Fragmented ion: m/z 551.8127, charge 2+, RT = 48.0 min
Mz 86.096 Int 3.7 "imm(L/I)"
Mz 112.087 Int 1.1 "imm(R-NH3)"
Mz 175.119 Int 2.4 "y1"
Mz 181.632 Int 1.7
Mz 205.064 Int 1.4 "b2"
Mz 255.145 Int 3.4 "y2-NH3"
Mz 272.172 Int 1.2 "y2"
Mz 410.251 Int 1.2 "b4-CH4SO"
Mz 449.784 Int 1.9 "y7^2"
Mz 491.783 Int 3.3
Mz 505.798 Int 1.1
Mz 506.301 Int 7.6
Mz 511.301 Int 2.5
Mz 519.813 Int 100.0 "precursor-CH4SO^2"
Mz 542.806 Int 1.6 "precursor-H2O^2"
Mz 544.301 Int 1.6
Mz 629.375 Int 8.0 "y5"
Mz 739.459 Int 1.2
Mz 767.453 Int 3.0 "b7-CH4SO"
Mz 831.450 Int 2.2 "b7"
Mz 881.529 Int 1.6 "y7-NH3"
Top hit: GM[Oxidation]IRPFLPR (confident)
Mods: oxidation on M2; Molecular formula: C50H83N15O11S; Calculated monoisotopic mass: 1101.6117 Da; Stretches of unproven order: G1-M2, I3-R4, P5-L7

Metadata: Source species: Arabidopsis thaliana. The protease used was trypsin. These are HCD spectra acquired on Orbitrap Fusion.